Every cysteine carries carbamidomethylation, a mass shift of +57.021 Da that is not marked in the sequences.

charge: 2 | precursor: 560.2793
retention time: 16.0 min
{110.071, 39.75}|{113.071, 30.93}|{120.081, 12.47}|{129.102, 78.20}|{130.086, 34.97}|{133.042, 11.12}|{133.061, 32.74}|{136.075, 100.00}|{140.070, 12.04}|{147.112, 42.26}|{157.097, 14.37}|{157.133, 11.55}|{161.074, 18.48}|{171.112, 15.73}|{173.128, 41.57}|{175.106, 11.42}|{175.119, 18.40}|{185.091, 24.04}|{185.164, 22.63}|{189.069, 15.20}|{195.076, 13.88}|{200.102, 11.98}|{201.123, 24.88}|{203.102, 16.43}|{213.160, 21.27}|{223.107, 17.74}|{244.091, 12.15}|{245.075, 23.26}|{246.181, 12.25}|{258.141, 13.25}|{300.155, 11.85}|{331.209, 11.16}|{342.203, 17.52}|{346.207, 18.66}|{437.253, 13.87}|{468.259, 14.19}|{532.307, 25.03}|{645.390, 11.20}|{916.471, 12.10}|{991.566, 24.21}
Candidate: ETDELSVAQK (90%)
Molecular formula: C46H78N12O20
Calculated monoisotopic mass: 1118.5455 Da
Mass error: -1.3 ppm
Matched intensity: 26%
Bond coverage: 4 of 9
Order taken from the database: E1-E4, S6-V7, A8-Q9
Assignments:
| m/z | ion |
|---|---|
| 129.102 | y1-H2O |
| 130.086 | y1-NH3 |
| 147.112 | y1 |
| 203.102 | a2 |
| 258.141 | y2-NH3 |
| 346.207 | y3 |
| 532.307 | y5 |
| 645.390 | y6 |

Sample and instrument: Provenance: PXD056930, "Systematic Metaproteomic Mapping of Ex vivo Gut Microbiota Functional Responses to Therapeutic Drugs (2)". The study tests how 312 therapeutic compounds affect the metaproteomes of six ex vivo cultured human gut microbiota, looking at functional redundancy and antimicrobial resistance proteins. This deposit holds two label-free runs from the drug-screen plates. Conditions of this sample: organism: human gut metagenome; material: feces (ex vivo cultured gut microbiota). The peptides result from digestion with trypsin. Setup: Orbitrap Exploris 480, HCD.